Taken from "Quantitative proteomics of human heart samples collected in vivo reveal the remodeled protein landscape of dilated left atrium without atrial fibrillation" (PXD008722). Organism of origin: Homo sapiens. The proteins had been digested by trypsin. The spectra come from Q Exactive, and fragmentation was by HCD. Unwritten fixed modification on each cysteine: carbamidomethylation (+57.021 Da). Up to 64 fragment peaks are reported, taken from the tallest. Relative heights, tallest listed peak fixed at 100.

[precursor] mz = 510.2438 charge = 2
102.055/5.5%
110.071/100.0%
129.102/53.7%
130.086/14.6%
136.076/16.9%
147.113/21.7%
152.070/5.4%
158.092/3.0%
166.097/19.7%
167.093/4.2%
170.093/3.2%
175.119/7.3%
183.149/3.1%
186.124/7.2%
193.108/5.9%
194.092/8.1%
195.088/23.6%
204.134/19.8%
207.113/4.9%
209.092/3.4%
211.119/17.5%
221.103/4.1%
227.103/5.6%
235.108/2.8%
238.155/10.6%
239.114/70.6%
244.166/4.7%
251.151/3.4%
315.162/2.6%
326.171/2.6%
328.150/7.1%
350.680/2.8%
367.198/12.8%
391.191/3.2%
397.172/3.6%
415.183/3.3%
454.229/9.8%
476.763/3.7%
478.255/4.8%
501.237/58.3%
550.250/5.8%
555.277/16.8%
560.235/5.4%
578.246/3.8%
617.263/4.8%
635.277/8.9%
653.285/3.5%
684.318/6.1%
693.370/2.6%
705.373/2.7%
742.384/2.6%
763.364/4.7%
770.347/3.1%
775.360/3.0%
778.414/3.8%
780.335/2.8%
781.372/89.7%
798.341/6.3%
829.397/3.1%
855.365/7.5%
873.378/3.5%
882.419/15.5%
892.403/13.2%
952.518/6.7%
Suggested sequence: HTPETSYGK
Conf.: 0.99
PTMs: none | Formula: C44H66N12O16 | Error: +1.1 ppm | Intensity explained: 76% | Bond coverage: 8 of 8 | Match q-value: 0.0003 | Neutral mass: 1018.473 Da
Assigned peaks: 102.055 -> imm(E), 110.071 -> imm(H), 129.102 -> y1-H2O, 130.086 -> y1-NH3, 136.076 -> imm(Y), 147.113 -> y1, 186.124 -> y2-H2O, 204.134 -> y2, 209.092 -> int(PE-H2O), 211.119 -> a2, 221.103 -> b2-H2O, 227.103 -> int(PE), 239.114 -> b2, 328.150 -> int(TPE), 367.198 -> y3, 391.191 -> y7²⁺, 415.183 -> int(PETS), 454.229 -> y4, 501.237 -> precursor-H2O²⁺, 555.277 -> y5, 578.246 -> int(PETSY), 635.277 -> b6-H2O, 653.285 -> b6, 684.318 -> y6, 763.364 -> y7-H2O, 781.372 -> y7, 798.341 -> b7-H2O, 855.365 -> b8-H2O, 873.378 -> b8, 882.419 -> y8